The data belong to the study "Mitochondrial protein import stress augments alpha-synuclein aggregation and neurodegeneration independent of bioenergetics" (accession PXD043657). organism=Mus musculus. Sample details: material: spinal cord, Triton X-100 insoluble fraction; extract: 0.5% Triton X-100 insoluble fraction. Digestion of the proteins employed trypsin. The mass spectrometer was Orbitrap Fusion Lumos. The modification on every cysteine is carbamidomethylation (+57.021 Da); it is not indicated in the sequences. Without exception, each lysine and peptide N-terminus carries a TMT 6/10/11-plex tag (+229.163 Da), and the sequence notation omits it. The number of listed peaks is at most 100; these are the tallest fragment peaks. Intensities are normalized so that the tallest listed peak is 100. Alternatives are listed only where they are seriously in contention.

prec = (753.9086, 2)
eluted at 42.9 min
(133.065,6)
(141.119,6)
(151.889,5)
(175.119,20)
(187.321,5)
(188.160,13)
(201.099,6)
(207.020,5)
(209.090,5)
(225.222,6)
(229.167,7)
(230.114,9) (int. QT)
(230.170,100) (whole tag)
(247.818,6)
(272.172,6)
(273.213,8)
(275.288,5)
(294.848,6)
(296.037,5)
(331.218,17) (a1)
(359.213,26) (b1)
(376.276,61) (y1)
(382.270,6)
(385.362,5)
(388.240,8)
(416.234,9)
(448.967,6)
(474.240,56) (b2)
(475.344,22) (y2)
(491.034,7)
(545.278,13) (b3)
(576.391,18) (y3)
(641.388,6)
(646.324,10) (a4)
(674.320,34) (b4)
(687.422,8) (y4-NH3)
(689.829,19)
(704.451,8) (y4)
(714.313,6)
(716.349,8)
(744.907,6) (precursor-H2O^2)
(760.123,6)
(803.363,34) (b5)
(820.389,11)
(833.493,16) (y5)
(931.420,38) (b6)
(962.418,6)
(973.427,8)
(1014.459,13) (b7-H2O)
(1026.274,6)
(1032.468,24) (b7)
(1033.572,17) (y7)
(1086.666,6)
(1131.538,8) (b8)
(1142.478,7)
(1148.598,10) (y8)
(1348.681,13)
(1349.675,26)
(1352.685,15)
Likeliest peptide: EDAEEQTVK
Estimated confidence: 0.99
PTMs: only the fixed ones
Share of listed intensity explained: 64%
Cleavages seen: 8 of 8
Source protein: Microtubule-associated protein 1A (Map1a, Q9QYR6)
Protein positions: 1036-1044
Taxon: Mus musculus
Order not shown by the fragments: none